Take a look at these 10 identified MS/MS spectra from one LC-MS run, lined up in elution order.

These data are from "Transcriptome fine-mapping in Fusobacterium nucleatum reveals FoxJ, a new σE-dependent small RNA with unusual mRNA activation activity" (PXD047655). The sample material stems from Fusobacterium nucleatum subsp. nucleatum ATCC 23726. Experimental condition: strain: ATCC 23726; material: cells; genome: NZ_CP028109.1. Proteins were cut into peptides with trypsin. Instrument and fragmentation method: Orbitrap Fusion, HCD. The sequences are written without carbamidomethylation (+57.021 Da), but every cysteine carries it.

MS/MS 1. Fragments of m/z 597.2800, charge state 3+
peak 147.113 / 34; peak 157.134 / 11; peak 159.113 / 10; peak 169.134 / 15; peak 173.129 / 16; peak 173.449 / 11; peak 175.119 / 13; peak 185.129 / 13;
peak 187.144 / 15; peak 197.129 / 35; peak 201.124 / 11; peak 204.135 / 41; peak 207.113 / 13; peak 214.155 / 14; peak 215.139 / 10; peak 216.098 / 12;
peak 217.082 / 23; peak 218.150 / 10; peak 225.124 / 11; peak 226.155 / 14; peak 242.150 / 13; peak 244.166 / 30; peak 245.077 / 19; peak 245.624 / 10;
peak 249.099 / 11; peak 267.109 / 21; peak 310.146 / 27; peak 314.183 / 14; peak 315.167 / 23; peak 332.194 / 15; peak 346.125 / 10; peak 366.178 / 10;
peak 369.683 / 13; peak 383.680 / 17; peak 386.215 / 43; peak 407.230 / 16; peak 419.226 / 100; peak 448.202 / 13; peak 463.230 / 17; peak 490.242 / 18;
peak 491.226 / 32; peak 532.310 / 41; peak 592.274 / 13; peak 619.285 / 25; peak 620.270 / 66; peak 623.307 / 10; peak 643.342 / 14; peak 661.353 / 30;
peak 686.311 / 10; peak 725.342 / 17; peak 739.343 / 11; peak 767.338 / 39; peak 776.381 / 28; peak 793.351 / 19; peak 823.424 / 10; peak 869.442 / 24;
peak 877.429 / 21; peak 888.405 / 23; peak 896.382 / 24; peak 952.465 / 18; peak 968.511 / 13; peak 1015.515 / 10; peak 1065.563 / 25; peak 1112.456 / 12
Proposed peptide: QLEHEFETDEISQGK
How sure: high
Chemical formula: C76H116N20O30
Intensity explained: 62%
Organism: Fusobacterium nucleatum
Peak annotations: y1 = 147.113, internal IS-CO = 173.129, internal IS = 201.124, y2 = 204.135, a2 = 214.155, internal SQ = 216.098, internal TD = 217.082, b2-NH3 = 225.124, b2 = 242.150, internal DE = 245.077, b4-H2O++ = 245.624, internal EH-H2O = 249.099, internal EH = 267.109, b5-H2O++ = 310.146, y3-H2O = 314.183, y3-NH3 = 315.167, y3 = 332.194, internal ETD = 346.125, b6-H2O++ = 383.680, y4 = 419.226, b7-H2O++ = 448.202, b4-H2O = 490.242, b4-NH3 = 491.226, y5 = 532.310, b5-H2O = 619.285, b5-NH3 = 620.270, y6-H2O = 643.342, y6 = 661.353, b11++ = 686.311, b6-NH3 = 767.338, y7 = 776.381, y8 = 877.429, b7-NH3 = 896.382, b9-NH3 = 1112.456

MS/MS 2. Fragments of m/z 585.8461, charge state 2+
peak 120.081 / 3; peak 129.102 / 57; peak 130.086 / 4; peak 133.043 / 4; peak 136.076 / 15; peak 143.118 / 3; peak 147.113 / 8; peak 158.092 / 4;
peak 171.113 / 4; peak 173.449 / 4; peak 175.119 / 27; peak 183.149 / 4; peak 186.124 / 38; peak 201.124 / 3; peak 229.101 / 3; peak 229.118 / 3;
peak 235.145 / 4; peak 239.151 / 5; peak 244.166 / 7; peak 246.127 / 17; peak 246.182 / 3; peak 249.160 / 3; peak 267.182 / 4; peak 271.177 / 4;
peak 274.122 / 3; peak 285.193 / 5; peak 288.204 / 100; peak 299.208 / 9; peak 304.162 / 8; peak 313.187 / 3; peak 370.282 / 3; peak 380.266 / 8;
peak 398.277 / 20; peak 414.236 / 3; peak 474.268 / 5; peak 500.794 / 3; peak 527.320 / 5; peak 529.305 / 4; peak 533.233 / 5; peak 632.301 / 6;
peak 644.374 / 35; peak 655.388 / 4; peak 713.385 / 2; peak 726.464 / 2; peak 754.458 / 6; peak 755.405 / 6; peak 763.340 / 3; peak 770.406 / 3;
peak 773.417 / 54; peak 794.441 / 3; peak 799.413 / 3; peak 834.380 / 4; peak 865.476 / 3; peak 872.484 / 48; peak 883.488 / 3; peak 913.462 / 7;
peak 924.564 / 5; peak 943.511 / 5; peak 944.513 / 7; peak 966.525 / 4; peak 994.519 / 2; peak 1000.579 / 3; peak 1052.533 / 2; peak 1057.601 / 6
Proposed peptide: IGKVEGIADIR
How sure: high
Chemical formula: C51H91N15O16
Intensity explained: 64%
Organism: Fusobacterium nucleatum
Peak annotations: a2 = 143.118, y1-NH3 = 158.092, b2 = 171.113, y1 = 175.119, internal GK = 186.124, internal VE-CO = 201.124, internal VE = 229.118, y2-NH3 = 271.177, internal GKV = 285.193, y2 = 288.204, b3 = 299.208, a4 = 370.282, b4-H2O = 380.266, b4 = 398.277, internal GKVE = 414.236, y4 = 474.268, y9++ = 500.794, b5 = 527.320, y10++ = 529.305, y6 = 644.374, y7-H2O = 755.405, y7 = 773.417, b9-H2O = 865.476, y8 = 872.484, b9 = 883.488, y9 = 1000.579, y10 = 1057.601

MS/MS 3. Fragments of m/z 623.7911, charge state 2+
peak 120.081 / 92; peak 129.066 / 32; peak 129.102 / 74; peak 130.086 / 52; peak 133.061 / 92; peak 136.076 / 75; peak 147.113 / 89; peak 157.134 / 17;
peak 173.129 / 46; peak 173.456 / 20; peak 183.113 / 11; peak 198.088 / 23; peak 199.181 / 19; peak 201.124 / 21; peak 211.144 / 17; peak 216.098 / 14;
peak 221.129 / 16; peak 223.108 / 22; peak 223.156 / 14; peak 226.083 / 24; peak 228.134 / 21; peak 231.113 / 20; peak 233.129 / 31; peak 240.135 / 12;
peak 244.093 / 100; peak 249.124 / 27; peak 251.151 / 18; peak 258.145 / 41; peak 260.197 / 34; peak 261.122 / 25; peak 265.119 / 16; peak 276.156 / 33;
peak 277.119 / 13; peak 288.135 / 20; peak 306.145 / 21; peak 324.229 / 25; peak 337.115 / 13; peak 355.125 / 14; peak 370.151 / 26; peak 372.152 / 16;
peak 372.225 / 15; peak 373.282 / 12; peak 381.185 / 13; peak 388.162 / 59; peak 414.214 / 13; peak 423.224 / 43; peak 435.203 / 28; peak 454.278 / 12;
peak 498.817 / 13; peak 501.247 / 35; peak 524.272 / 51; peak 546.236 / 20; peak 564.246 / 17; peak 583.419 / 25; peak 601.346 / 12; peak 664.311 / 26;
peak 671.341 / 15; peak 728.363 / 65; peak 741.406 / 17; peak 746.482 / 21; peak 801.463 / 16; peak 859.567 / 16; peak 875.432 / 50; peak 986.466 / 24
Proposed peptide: NQEFGFTFEK
How sure: fairly high
Chemical formula: C58H79N13O18
Intensity explained: 38%
Peak annotations: immonium F = 120.081, y1-H2O = 129.102, y1-NH3 = 130.086, y1 = 147.113, b2-NH3 = 226.083, y2-H2O = 258.145, y2 = 276.156, internal GFT-H2O = 288.135, internal GFT = 306.145, b3-NH3 = 355.125, b3 = 372.152, y3 = 423.224, y4 = 524.272, y5 = 671.341, y6 = 728.363, y7 = 875.432, y8-H2O = 986.466

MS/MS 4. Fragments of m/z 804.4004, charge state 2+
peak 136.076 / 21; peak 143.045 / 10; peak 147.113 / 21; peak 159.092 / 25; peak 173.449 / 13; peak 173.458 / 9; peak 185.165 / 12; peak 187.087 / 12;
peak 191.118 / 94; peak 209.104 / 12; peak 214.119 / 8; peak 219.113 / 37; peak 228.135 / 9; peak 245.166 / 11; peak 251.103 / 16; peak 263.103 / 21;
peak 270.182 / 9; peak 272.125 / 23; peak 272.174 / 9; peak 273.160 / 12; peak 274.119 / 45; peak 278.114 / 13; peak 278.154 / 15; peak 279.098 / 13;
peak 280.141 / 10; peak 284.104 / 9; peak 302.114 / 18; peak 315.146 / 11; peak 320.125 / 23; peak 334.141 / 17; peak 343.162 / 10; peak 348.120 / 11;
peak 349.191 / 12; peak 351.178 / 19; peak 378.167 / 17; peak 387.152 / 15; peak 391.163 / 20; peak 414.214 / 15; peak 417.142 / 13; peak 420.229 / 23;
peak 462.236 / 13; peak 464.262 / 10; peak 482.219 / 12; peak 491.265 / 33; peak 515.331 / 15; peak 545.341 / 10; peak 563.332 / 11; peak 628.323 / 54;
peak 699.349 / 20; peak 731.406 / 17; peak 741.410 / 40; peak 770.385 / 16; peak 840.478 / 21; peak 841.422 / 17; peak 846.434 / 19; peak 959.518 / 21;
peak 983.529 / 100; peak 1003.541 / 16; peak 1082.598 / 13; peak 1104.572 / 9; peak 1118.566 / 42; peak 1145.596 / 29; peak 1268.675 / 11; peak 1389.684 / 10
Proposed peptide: AFDGVDYVIHAAAMK
How sure: high
Chemical formula: C73H110N18O21S
Intensity explained: 46%
Organism: Fusobacterium nucleatum
Peak annotations: immonium Y = 136.076, y1 = 147.113, a2 = 191.118, internal AAA = 214.119, b2 = 219.113, internal DGV = 272.125, y2 = 278.154, internal HAA = 280.141, internal FDG = 320.125, b3 = 334.141, y3 = 349.191, internal HAAA = 351.178, internal VDY = 378.167, internal DGVD = 387.152, b4 = 391.163, y4 = 420.229, y5 = 491.265, y6 = 628.323, y7 = 741.410, y8 = 840.478, y9 = 1003.541, y10 = 1118.566, y13 = 1389.684

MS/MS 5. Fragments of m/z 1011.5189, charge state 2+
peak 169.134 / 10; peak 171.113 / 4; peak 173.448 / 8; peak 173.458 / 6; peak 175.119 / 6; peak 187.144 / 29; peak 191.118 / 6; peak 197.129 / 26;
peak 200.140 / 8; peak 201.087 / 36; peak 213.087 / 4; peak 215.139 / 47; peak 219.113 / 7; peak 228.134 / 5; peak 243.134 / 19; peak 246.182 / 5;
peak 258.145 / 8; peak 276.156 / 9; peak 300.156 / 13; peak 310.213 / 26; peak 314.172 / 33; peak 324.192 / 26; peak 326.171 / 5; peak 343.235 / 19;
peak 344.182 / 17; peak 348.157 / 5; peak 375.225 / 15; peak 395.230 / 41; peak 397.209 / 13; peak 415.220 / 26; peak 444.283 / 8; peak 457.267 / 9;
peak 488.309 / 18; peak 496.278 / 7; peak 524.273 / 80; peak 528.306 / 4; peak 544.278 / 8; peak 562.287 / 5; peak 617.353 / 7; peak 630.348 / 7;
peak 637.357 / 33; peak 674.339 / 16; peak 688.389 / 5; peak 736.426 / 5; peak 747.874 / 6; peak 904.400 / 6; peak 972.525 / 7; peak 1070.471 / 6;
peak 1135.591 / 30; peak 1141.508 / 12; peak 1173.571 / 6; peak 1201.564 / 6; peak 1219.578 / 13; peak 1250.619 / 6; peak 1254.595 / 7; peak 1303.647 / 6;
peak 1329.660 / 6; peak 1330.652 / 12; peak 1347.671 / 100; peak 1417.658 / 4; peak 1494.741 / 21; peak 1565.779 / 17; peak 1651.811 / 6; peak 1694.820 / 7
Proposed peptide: ITLEAFPDYWRGETPVK
How sure: high
Chemical formula: C95H140N22O27
Intensity explained: 58%
Organism: Fusobacterium nucleatum
Peak annotations: a2 = 187.144, internal AF-CO = 191.118, b2-H2O = 197.129, internal EA = 201.087, internal PD = 213.087, b2 = 215.139, internal AF = 219.113, internal LE = 243.134, y2 = 246.182, b3-H2O = 310.213, internal LEA = 314.172, internal TLE-H2O = 326.171, y3 = 343.235, internal TLE = 344.182, internal EAF = 348.157, internal TLEA = 415.220, y4 = 444.283, b4 = 457.267, b5 = 528.306, y6 = 630.348, y11++ = 674.339, y12++ = 747.874, y8 = 972.525, y9 = 1135.591, y10 = 1250.619, y11-H2O = 1329.660, y11-NH3 = 1330.652, y11 = 1347.671, y12 = 1494.741, y13 = 1565.779, y14 = 1694.820

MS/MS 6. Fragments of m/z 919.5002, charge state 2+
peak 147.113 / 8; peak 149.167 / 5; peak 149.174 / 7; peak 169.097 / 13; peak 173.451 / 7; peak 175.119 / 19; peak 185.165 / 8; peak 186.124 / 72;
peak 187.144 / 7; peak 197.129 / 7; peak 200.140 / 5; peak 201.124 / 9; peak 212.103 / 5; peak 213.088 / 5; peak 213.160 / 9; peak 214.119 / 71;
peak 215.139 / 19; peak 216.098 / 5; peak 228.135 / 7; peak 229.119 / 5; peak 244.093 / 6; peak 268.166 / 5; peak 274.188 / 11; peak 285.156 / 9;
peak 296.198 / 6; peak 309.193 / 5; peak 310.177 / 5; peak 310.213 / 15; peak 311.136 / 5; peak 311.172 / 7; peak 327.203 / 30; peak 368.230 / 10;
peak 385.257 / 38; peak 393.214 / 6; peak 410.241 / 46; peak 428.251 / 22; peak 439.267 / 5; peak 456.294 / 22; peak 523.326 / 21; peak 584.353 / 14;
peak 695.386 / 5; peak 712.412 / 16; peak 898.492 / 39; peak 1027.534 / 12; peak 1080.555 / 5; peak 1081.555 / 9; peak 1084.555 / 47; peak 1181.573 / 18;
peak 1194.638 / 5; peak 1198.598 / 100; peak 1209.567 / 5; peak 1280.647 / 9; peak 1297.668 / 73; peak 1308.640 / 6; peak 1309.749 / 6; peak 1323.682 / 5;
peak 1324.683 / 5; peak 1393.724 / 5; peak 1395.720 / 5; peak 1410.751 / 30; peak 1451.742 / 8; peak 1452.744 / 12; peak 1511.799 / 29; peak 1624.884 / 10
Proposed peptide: NVLTLVNGEWQQAPIR
How sure: high
Chemical formula: C82H132N24O24
Intensity explained: 80%
Organism: Fusobacterium nucleatum
Peak annotations: internal AP = 169.097, y1 = 175.119, internal VL-CO = 185.165, a2 = 186.124, internal LT-CO = 187.144, internal LT-H2O = 197.129, internal VL = 213.160, b2 = 214.119, internal LT = 215.139, b3-H2O = 309.193, b3-NH3 = 310.177, b3 = 327.203, y3-NH3 = 368.230, y3 = 385.257, b4-H2O = 410.241, b4 = 428.251, y4-NH3 = 439.267, y4 = 456.294, b5-H2O = 523.326, y5 = 584.353, y6-NH3 = 695.386, y6 = 712.412, y7 = 898.492, y8 = 1027.534, y9 = 1084.555, y10-NH3 = 1181.573, y10 = 1198.598, y11-NH3 = 1280.647, y11 = 1297.668, y12-NH3 = 1393.724, y12 = 1410.751, y13 = 1511.799, y14 = 1624.884

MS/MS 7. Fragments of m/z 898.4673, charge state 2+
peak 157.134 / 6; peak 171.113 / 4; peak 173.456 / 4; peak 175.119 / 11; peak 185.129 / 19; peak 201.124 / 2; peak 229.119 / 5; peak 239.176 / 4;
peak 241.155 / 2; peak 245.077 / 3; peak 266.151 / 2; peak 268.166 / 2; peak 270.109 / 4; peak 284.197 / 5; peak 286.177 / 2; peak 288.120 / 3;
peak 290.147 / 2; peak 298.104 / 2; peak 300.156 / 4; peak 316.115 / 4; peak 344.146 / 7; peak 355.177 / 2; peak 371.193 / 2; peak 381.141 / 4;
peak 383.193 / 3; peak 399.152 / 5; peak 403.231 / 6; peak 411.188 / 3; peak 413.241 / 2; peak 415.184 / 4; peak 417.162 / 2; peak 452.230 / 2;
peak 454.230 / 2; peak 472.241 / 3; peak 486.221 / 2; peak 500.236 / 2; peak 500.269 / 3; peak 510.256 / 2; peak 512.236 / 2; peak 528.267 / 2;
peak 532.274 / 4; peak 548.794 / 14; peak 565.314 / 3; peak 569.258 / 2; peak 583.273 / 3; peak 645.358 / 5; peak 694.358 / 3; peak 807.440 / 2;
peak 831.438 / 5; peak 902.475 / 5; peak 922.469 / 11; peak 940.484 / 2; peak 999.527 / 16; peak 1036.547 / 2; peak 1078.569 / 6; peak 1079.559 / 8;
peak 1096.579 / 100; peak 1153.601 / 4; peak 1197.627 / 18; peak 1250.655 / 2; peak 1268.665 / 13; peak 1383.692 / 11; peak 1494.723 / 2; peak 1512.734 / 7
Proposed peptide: LAVEDATPPAWLELDR
How sure: high
Chemical formula: C81H126N20O26
Intensity explained: 83%
Organism: Fusobacterium nucleatum
Peak annotations: a2 = 157.134, internal AV = 171.113, y1 = 175.119, b2 = 185.129, internal VE-CO = 201.124, internal VE = 229.119, internal ED = 245.077, internal PPA = 266.151, internal DAT-H2O = 270.109, b3 = 284.197, internal DAT = 288.120, y2 = 290.147, internal EDA-H2O = 298.104, internal AVE = 300.156, internal EDA = 316.115, internal VED = 344.146, internal PAW = 355.177, y3 = 403.231, b4 = 413.241, internal AVED = 415.184, internal EDAT = 417.162, internal PPAW = 452.230, y8++ = 500.269, b5-H2O = 510.256, b5 = 528.267, y4 = 532.274, y9++ = 548.794, internal PPAWL = 565.314, y5 = 645.358, internal PPAWLE = 694.358, y6 = 831.438, y7 = 902.475, y8 = 999.527, y9-H2O = 1078.569, y9-NH3 = 1079.559, y9 = 1096.579, y10 = 1197.627, y11-H2O = 1250.655, y11 = 1268.665, y12 = 1383.692, y13-H2O = 1494.723, y13 = 1512.734

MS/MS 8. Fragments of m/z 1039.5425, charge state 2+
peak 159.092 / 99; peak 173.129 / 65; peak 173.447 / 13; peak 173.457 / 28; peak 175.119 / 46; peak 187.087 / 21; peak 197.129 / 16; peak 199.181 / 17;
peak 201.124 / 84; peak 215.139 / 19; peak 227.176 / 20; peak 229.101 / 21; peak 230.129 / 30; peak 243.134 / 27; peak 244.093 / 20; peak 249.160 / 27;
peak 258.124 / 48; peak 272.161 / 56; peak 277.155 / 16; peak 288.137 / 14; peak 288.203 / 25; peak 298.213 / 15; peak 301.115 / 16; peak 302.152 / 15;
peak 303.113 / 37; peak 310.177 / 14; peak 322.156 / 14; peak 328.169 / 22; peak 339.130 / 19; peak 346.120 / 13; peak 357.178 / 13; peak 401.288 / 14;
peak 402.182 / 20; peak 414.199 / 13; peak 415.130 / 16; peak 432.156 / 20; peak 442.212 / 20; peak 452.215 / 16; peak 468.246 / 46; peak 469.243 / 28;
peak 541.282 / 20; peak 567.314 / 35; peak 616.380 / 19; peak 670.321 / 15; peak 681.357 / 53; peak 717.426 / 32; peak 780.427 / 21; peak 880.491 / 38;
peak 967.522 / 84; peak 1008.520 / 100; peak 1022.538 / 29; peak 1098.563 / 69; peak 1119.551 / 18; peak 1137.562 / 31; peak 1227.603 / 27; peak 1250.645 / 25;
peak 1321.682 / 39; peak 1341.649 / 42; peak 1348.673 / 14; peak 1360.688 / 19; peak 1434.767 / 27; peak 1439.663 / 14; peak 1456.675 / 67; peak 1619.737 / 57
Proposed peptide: IENGMVLAIEPMVNVGTYK
How sure: high
Chemical formula: C92H152N22O28S2
Intensity explained: 34%
Organism: Fusobacterium nucleatum
Peak annotations: a2 = 215.139, b2 = 243.134, internal GMV = 288.137, internal LAI = 298.213, internal ENG = 301.115, internal NGM = 303.113, y2 = 310.177, internal PMV = 328.169, b3 = 357.178, internal NGMV = 402.182, b4 = 414.199, internal ENGM = 432.156, internal PMVN = 442.212, y4 = 468.246, internal PMVNV = 541.282, y5 = 567.314, y6 = 681.357, y7 = 780.427, y9 = 1008.520, y10-H2O = 1119.551, y10 = 1137.562, y11 = 1250.645, y12 = 1321.682, y13 = 1434.767

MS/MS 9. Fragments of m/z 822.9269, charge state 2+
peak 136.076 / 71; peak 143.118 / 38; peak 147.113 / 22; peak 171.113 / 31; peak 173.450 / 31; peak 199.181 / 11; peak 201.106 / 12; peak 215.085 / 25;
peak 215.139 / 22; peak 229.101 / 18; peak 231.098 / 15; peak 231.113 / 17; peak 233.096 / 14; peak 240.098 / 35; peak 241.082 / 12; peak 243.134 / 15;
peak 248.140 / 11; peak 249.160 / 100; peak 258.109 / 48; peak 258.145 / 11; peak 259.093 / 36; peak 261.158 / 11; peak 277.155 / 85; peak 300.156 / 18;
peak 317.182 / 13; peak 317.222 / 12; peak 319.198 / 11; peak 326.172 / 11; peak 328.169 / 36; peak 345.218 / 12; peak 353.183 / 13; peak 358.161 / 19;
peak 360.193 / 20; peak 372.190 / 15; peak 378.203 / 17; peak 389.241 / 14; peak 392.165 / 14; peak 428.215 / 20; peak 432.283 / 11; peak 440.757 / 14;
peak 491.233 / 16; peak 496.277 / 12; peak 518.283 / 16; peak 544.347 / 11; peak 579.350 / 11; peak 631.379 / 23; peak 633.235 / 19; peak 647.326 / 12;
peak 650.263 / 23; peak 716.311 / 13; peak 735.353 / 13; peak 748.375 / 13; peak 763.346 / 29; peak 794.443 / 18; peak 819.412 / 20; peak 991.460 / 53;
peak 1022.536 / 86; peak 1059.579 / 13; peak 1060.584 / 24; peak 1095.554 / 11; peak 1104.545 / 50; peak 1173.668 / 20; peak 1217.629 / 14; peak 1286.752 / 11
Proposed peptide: GIEQILGDATEEIEK
How sure: fairly high
Chemical formula: C70H117N17O28
Intensity explained: 22%
Organism: Fusobacterium nucleatum
Peak annotations: a2 = 143.118, y1 = 147.113, b2 = 171.113, y2-H2O = 258.145, b3 = 300.156, y3 = 389.241, b4 = 428.215, y4 = 518.283, y5 = 647.326, y6 = 748.375, y7 = 819.412, y9 = 991.460, y10 = 1104.545, y11 = 1217.629

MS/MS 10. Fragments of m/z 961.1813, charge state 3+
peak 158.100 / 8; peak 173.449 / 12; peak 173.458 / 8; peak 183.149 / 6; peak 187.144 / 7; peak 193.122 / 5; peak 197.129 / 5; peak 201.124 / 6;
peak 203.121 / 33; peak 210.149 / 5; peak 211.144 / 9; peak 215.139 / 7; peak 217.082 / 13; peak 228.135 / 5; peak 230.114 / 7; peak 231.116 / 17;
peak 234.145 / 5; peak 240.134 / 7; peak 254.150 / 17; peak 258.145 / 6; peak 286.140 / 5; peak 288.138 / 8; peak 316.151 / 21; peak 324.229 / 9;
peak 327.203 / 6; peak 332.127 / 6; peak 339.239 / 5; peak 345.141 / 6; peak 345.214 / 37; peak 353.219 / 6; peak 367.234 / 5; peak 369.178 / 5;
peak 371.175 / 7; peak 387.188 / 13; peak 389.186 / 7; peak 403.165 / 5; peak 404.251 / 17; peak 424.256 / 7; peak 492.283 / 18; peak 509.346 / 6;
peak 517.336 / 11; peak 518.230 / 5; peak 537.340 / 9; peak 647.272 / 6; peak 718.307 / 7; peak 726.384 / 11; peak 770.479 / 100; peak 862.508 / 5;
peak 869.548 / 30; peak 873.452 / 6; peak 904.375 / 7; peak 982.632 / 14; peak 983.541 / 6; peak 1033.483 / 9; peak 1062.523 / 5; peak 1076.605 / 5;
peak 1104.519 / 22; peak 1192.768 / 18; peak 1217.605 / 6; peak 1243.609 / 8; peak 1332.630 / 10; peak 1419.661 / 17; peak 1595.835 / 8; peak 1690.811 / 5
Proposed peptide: TDVAMEAADITITQDNPLLVPGVIGLSK
How sure: high
Chemical formula: C126H213N31O43S
Intensity explained: 52%
Organism: Fusobacterium nucleatum
Peak annotations: b2 = 217.082, y2 = 234.145, internal GLS-H2O = 240.134, internal VPG = 254.150, internal GLS = 258.145, internal DVA = 286.140, b3 = 316.151, internal PLL = 324.229, internal GVIG = 327.203, internal AME = 332.127, internal TQD = 345.141, internal VPGV = 353.219, internal LVPG = 367.234, b4-H2O = 369.178, b4 = 387.188, internal AMEA = 403.165, y4 = 404.251, internal PGVIG = 424.256, y5 = 517.336, b5 = 518.230, internal PGVIGL = 537.340, b6 = 647.272, b7 = 718.307, y8 = 770.479, y9 = 869.548, b9 = 904.375, y10 = 982.632, y12 = 1192.768, b13 = 1332.630
Further peaks fit a co-eluting peptide: MVGTLSDIACFSFFPTK [z=2] - b2 = 231.116, b3 = 288.138, y3 = 345.214, b4 = 389.186, y4 = 492.283, y6 = 726.384, y7 = 873.452, y8 = 1033.483, y9 = 1104.519, y10 = 1217.605, y12 = 1419.661, y15 = 1690.811